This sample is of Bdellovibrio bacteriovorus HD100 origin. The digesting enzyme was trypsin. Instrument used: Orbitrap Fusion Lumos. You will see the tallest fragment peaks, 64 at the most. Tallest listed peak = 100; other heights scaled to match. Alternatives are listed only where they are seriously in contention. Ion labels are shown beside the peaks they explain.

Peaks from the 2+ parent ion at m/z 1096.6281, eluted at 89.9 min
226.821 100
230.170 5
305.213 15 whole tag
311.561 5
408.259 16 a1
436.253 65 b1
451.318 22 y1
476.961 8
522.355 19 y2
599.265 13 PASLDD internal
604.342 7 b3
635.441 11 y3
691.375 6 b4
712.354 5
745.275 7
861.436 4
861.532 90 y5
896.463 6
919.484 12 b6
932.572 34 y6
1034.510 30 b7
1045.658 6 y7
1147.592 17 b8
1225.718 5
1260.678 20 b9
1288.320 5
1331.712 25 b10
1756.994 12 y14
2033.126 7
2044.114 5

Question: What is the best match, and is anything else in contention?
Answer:
  [+304.2071]-MPASLDDLLAPELAK[+304.2071] 99%

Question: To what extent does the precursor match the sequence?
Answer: The calculated m/z is 1096.6282, so the error is -0.1 ppm.

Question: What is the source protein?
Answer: Thiamine ABC transporter (thiB, Q6MQ87), residues 152 to 166.

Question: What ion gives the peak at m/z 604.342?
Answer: The peak at m/z 604.342 is assigned to b3, which represents the first 3 residues (MPA), charge 1+.